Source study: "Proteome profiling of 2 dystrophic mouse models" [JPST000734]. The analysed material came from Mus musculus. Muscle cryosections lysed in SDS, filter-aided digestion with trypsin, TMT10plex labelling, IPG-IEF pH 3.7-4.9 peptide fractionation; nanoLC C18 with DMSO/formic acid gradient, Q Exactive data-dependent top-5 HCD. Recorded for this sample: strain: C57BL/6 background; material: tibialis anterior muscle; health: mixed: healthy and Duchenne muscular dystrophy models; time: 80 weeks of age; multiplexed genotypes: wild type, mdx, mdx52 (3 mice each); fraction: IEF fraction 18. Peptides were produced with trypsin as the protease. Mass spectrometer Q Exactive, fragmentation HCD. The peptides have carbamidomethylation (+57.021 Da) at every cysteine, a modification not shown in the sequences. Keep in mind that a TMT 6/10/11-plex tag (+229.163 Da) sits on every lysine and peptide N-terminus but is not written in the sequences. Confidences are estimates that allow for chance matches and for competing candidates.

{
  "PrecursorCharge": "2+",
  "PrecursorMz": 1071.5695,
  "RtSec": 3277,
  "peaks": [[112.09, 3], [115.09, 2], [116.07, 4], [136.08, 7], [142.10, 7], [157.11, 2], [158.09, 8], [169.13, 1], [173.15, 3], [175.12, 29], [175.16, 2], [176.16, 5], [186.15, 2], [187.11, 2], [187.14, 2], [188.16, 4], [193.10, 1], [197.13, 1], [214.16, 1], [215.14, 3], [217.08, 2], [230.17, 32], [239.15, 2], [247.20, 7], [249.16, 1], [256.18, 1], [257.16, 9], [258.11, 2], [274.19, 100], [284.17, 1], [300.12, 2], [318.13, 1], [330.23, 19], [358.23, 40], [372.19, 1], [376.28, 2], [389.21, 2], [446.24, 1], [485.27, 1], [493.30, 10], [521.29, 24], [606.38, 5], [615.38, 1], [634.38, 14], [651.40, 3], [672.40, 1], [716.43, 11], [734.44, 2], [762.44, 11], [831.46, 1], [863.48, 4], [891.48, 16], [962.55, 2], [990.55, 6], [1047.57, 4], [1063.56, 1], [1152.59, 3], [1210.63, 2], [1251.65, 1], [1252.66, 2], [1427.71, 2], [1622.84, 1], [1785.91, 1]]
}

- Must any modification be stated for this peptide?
  None.

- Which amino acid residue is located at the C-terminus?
  The residue is arginine (R).

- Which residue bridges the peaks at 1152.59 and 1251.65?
  Observed difference: 99.06. Matching residue: valine (V). Residue mass: 99.07.

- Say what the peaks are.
  * 112.09 = R-17 immonium
* 136.08 = Y immonium
* 157.11 = y1-18
* 158.09 = y1-17
* 175.12 = y1
* 187.14 = int(TI-28)
* 197.13 = int(TI-18)
* 215.14 = int(TI)
* 217.08 = int(TD)
* 230.17 = tag ion
* 256.18 = y2-18
* 257.16 = y2-17
* 258.11 = int(QE)
* 274.19 = y2
* 300.12 = int(TDT-18)
* 318.13 = int(TDT)
* 330.23 = a1
* 358.23 = b1
* 372.19 = y3-17
* 389.21 = y3
* 485.27 = y4-17
* 493.30 = a2
* 521.29 = b2
* 606.38 = a3
* 615.38 = y5
* 634.38 = b3
* 716.43 = y6
* 734.44 = a4
* 762.44 = b4
* 831.46 = y7
* 863.48 = a5
* 891.48 = b5
* 962.55 = a6
* 990.55 = b6
* 1047.57 = b7
* 1152.59 = y10
* 1210.63 = b8
* 1251.65 = y11
* 1252.66 = y11 M+1
* 1622.84 = b12-18

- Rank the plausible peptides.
  QYLQEVGYTDTILDVR (confidence 99%)

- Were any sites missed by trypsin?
  No missed cleavages.

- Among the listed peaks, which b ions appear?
  b1, b2, b3, b4, b5, b6, b7 and b8.

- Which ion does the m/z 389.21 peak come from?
  The identity of the m/z 389.21 peak is y3: the last 3 residues (DVR), charge 1+.